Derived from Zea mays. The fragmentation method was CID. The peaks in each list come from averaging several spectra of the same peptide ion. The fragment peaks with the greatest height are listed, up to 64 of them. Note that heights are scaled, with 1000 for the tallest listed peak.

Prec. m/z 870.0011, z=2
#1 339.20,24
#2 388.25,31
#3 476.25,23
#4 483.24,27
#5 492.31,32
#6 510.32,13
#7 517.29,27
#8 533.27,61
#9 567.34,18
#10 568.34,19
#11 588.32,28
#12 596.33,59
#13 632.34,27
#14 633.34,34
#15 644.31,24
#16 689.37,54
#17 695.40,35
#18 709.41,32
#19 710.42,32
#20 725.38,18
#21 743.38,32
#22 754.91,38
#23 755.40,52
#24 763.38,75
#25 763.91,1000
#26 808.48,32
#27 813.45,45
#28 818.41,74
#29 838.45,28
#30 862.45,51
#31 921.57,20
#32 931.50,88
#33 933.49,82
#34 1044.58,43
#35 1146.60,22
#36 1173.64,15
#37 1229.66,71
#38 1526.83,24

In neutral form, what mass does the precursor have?
1737.988 Da. Working: subtract the proton mass 1.00728 from the m/z, then multiply by 2.

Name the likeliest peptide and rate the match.
IVPSIGQLLETAEIQK
Probability correct: 0.99
Not ruled out: none

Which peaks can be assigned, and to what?
- y3, 388.25
- internal PSIGQ, 483.24
- b5-H2O, 492.31
- b5, 510.32
- y4, 517.29
- b6, 567.34
- y5, 588.32
- internal PSIGQL, 596.33
- y6, 689.37
- b7, 695.40
- y14-H2O++, 754.91
- y14-NH3++, 755.40
- y14++, 763.91
- b8, 808.48
- y15++, 813.45
- y7, 818.41
- b9, 921.57
- y8, 931.50
- y9, 1044.58
- y11, 1229.66
- y14, 1526.83

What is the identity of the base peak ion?
The identity of the m/z 763.91 peak is y14++: the last 14 residues (PSIGQLLETAEIQK), charge 2+.

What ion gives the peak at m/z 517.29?
m/z 517.29 is labelled y4, which refers to the last 4 residues (EIQK), charge 1+.

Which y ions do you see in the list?
y3, y4, y5, y6, y7, y8, y9, y11, y14 and y15.